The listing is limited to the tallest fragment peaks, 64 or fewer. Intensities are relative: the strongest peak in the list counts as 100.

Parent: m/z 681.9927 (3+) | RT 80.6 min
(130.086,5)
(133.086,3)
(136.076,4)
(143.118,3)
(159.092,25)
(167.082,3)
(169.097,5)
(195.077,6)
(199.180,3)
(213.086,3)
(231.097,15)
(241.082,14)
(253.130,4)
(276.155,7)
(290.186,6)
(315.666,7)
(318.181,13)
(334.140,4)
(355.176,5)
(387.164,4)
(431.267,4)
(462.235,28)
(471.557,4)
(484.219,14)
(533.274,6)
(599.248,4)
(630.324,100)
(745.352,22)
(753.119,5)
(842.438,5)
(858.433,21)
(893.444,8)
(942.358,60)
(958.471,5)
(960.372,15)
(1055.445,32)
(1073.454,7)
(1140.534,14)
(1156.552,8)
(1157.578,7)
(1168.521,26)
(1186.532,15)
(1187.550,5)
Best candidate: EEEWDRDLLLDPAWEK (0.99)
Molecular formula: C92H134N22O31; Mass error: -1.1 ppm; Backbone bonds with an ion: 9 of 15; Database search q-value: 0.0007; Protein: Alpha-actinin-2 (Actn2, Q9JI91); Organism: Mus musculus; Order taken from the database: E3-D7, E15-K16
Assignments: 130.086 (y1-NH3) | 159.092 (immonium W) | 169.097 (PA internal) | 213.086 (DP internal) | 231.097 (a2) | 241.082 (b2-H2O) | 276.155 (y2) | 315.666 (y5++) | 355.176 (PAW internal) | 387.164 (DRD internal) | 462.235 (y3) | 484.219 (PAWE internal) | 533.274 (y4) | 630.324 (y5) | 745.352 (y6) | 858.433 (y7) | 893.444 (y14++) | 942.358 (b7-H2O) | 960.372 (b7) | 1055.445 (b8-H2O) | 1073.454 (b8) | 1168.521 (b9-H2O) | 1186.532 (b9)

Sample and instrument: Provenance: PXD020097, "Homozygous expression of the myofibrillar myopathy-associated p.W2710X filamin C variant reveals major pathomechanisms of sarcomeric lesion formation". Derived from Mus musculus. The proteins had been digested by trypsin. The instrument in this experiment was Q Exactive.